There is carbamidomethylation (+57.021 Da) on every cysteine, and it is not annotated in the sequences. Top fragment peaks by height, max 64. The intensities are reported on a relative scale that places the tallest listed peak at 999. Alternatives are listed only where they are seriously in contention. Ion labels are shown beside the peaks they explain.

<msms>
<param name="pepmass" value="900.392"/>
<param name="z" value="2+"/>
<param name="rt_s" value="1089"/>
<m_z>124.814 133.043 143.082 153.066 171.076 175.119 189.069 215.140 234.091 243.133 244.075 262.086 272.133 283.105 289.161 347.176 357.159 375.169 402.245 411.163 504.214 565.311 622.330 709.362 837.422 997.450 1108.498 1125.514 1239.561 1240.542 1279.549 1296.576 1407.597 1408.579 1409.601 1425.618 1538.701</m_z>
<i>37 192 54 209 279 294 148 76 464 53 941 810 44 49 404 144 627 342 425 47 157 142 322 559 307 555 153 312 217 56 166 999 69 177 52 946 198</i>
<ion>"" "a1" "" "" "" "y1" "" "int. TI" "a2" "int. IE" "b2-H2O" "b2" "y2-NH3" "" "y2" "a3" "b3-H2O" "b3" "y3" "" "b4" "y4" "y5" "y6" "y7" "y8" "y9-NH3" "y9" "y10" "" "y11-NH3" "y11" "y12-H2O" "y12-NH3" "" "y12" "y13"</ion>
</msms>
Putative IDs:
#1 CTIEGNQCQSGYLNR [near certain]
Elemental formula: C71H114N24O27S2
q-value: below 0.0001
Source protein: Adventurous gliding motility protein CglB (cglB, Q1D7V5)
Taxon: Myxococcus xanthus

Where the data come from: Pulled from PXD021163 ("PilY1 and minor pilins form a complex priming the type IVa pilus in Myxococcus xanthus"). Species of origin: Myxococcus xanthus DK 1622. Enzyme used for proteolysis: trypsin. Data were collected on Q Exactive.